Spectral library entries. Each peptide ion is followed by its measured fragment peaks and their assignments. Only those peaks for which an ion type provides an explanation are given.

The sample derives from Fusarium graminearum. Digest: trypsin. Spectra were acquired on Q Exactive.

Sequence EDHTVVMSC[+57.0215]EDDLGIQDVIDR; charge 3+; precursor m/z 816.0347
171.11 2 internal-LG
175.12 21 y(1)
201.12 3 internal-TV
227.07 3 b(2)-H2O
231.12 2 internal-VM
239.11 2 internal-HT
242.15 2 internal-IQ
244.09 4 internal-QD
248.07 7 internal-SC[+57.0215]
273.12 3 y(2)-NH3
286.14 2 internal-DLG
290.08 5 internal-C[+57.0215]E
290.15 13 y(2)
299.17 1 internal-GIQ
342.09 3 internal-EDD-H2O
343.16 2 internal-QDV
360.10 3 internal-EDD
364.13 2 b(3)-H2O
364.19 5 y(6)-H2O^2+
373.20 1 y(6)^2+
377.11 4 internal-SC[+57.0215]E
382.14 4 b(3)
386.20 2 y(3)-NH3
401.17 2 internal-DDLG
403.23 18 y(3)
405.11 6 internal-C[+57.0215]ED
406.68 1 b(7)^2+
414.20 3 internal-GIQD
429.74 2 y(7)^2+
465.17 8 b(4)-H2O
483.19 9 b(4)
485.27 1 y(4)-NH3
492.14 5 internal-SC[+57.0215]ED
502.30 24 y(4)
508.15 2 internal-MSC[+57.0215]E
520.14 9 internal-C[+57.0215]EDD
554.26 3 a(5)
564.24 20 b(5)-H2O
582.25 22 b(5)
617.33 29 y(5)
653.33 3 a(6)
663.31 15 b(6)-H2O
681.32 39 b(6)
709.76 3 b(12)^2+
727.38 5 y(6)-H2O
728.36 13 y(6)-NH3
745.39 61 y(6)
784.37 3 a(7)
794.35 7 b(7)-H2O
794.82 2 b(14)^2+
812.36 20 b(7)
858.47 19 y(7)
881.39 8 b(8)-H2O
898.46 5 y(8)-NH3
899.39 9 b(8)
915.49 100 y(8)
1028.58 14 y(9)
1041.42 4 b(9)-H2O
1059.42 4 b(9)
1143.61 10 y(10)
1188.46 2 b(10)
1189.47 2 b(10) iso1
1258.63 10 y(11)
1303.50 3 b(11)
1369.67 2 y(12)-H2O
1387.68 4 y(12)
1400.52 7 b(12)-H2O
1418.53 16 b(12)
1513.60 1 b(13)-H2O
1570.61 3 b(14)-H2O
1588.63 6 b(14)
1589.64 8 b(14) iso1
P(correct): 99%

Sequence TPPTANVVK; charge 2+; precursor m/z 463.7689
70.07 100 imm(P)
72.08 29 imm(V)
74.06 15 a(1)
84.08 13 imm(K-NH3)
129.10 17 y(1)-H2O
130.09 11 y(1)-NH3
147.11 19 y(1)
171.11 78 a(2)
181.10 5 b(2)-H2O
199.11 20 b(2)
214.12 2 internal-NV
246.18 5 y(2)
252.13 3 internal-PTA-H2O
270.15 2 internal-PTA
285.16 2 internal-ANV
313.19 2 internal-NVV
345.25 2 y(3)
364.72 16 y(7)^2+
384.19 10 internal-PTAN
386.20 2 internal-TANV
404.24 2 y(8)-H2O^2+
413.25 38 y(8)^2+
459.30 2 y(4)
481.24 2 internal-PPTAN
483.26 17 internal-PTANV
530.33 5 y(5)
580.31 6 internal-PPTANV
582.33 6 internal-PTANVV
631.38 8 y(6)
663.35 2 b(7)-H2O
711.40 2 y(7)-NH3
728.43 49 y(7)
P(correct): 99%

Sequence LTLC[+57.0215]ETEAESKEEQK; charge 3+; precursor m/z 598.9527
129.10 26 y(1)-H2O
130.09 12 y(1)-NH3
133.04 24 imm(C(cam))
147.11 18 y(1)
187.14 100 a(2)
197.13 30 b(2)-H2O
201.09 5 internal-EA
203.10 8 internal-ET-CO
215.14 48 b(2)
216.14 4 internal-SK
231.10 7 internal-ET
246.13 7 internal-LC[+57.0215]-CO
257.16 13 y(2)-H2O
258.15 21 y(2)-NH3
262.09 23 internal-C[+57.0215]E-CO
274.12 32 internal-LC[+57.0215]
275.17 19 y(2)
290.08 38 internal-C[+57.0215]E
310.21 16 b(3)-H2O
373.12 18 internal-C[+57.0215]ET-H2O
374.70 13 y(6)^2+
375.17 9 internal-TLC[+57.0215]
386.20 13 y(3)-H2O
391.13 24 internal-C[+57.0215]ET
403.17 9 internal-LC[+57.0215]E
404.22 9 y(3)
431.18 6 internal-ETEA
474.22 6 internal-ESKE
474.73 12 y(8)^2+
489.88 6 y(12)^3+
504.21 6 internal-TLC[+57.0215]E
515.24 7 y(4)-H2O
520.17 6 internal-C[+57.0215]ETE
527.58 7 y(13)^3+
530.25 5 y(9)-H2O^2+
533.26 28 y(4)
539.26 6 y(9)^2+
589.78 19 y(10)^2+
645.30 16 y(11)-H2O^2+
654.30 19 y(11)^2+
661.36 13 y(5)
725.31 15 y(12)-H2O^2+
734.32 71 y(12)^2+
748.39 55 y(6)
781.85 6 y(13)-H2O^2+
790.86 39 y(13)^2+
832.38 10 y(14)-H2O^2+
841.38 27 y(14)^2+
859.42 10 y(7)-H2O
860.41 8 y(7)-NH3
877.43 36 y(7)
930.45 7 y(8)-H2O
948.47 67 y(8)
1059.50 9 y(9)-H2O
1077.51 37 y(9)
1160.54 6 y(10)-H2O
1161.52 10 y(10)-NH3
1178.56 55 y(10)
1289.59 8 y(11)-H2O
1290.59 9 y(11)-H2O iso1
1307.59 30 y(11)
1467.63 10 y(12)
P(correct): 99%

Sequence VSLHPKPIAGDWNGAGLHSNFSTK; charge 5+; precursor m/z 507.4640
183.15 42 internal-PI-CO
187.11 15 b(2)
202.08 7 internal-SN
211.14 18 internal-PI
223.16 16 internal-LH-CO
225.10 9 internal-HS
226.16 33 internal-PK
230.15 11 y(2)-H2O
235.12 9 internal-HP
244.09 10 internal-AGD
248.16 35 y(2)
251.15 30 internal-LH
282.18 20 b(3)-H2O
308.17 12 internal-GLH
320.17 28 internal-SLH-H2O
335.19 32 y(3)
338.18 50 internal-SLH
401.70 17 y(7)-H2O^2+
402.19 11 y(7)-NH3^2+
409.26 46 a(4)
410.70 82 y(7)^2+
437.25 58 b(4)
454.23 35 internal-PIAGD
467.25 11 y(8)^2+
482.26 17 y(4)
486.21 9 internal-HSNF
486.75 10 y(9)-H2O^2+
495.76 80 y(9)^2+
531.27 25 y(10)^2+
550.78 10 y(11)-H2O^2+
558.32 61 b(11)^2+
559.78 85 y(11)^2+
596.31 21 y(5)
608.29 61 y(12)-NH3^2+
616.81 19 y(12)^2+
662.40 15 b(6)
665.33 9 y(6)-H2O
683.34 100 y(6)
701.33 15 y(13)-NH3^2+
787.36 8 y(15)-NH3^2+
802.38 14 y(7)-H2O
820.40 90 y(7)
822.88 7 y(16)-NH3^2+
823.38 9 y(16)-NH3^2+ iso1
927.95 8 y(18)-NH3^2+
990.50 23 y(9)
1115.63 13 b(11)
P(correct): 99%

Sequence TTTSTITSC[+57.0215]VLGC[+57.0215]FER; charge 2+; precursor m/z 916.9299
171.08 5 internal-TS-H2O
175.11 4 a(2)
175.12 16 y(1)
185.09 16 b(2)-H2O
189.09 3 internal-TS
203.10 9 b(2)
215.14 7 internal-TI
286.14 13 b(3)-H2O
304.16 4 y(2)
373.17 10 b(4)-H2O
391.19 4 b(4)
451.23 4 y(3)
474.22 8 b(5)-H2O
611.26 5 y(4)
668.28 40 y(5)
781.36 23 y(6)
880.44 14 y(7)
1040.47 21 y(8)
1127.50 43 y(9)
1228.55 100 y(10)
1341.64 26 y(11)
1442.67 12 y(12)
1529.70 8 b(14)
P(correct): 99%

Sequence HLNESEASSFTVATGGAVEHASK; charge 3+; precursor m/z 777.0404
173.09 5 internal-AT
173.13 10 internal-TV-CO
201.12 9 internal-TV
209.10 9 internal-HA
221.13 4 internal-FT-CO
223.16 18 a(2)
231.11 17 internal-FT-H2O
234.15 9 y(2)
249.12 8 internal-FT
251.15 32 b(2)
296.14 4 internal-HAS
305.18 8 y(3)
318.15 26 internal-SFT-H2O
336.16 4 internal-SFT
338.15 7 internal-EHA
346.65 5 b(6)-H2O^2+
347.19 10 b(3)-H2O
355.66 8 b(6)^2+
365.20 4 b(3)
391.18 18 b(7)^2+
424.23 7 y(4)-H2O
425.69 13 b(8)-H2O^2+
428.22 10 y(9)^2+
434.69 8 b(8)^2+
442.24 43 y(4)
469.21 25 b(9)-H2O^2+
478.74 8 y(10)^2+
494.24 18 b(4)
505.26 12 y(11)-H2O^2+
514.26 5 y(11)^2+
542.74 14 b(10)-H2O^2+
553.27 10 y(5)-H2O
563.26 6 b(5)-H2O
571.28 28 y(5)
581.27 12 b(5)
593.26 39 b(11)-H2O^2+
602.27 35 b(11)^2+
642.80 13 b(12)-H2O^2+
670.36 18 y(6)
692.30 10 b(6)-H2O
710.31 41 b(6)
741.39 11 y(7)
764.33 5 b(7)-NH3
781.35 42 b(7)
798.41 31 y(8)
837.43 7 y(9)-H2O
850.37 24 b(8)-H2O
855.43 91 y(9)
868.38 38 b(8)
937.40 56 b(9)-H2O
955.41 46 b(9)
956.48 96 y(10)
1009.51 21 y(11)-H2O
1027.52 100 y(11)
1074.49 5 a(10)
1084.47 18 b(10)-H2O
1102.48 28 b(10)
1108.58 8 y(12)-H2O
1126.59 32 y(12)
1185.52 67 b(11)-H2O
1203.53 28 b(11)
1209.62 6 y(13)-H2O
1227.64 18 y(13)
1284.59 6 b(12)-H2O
1373.64 6 b(13)
P(correct): 99%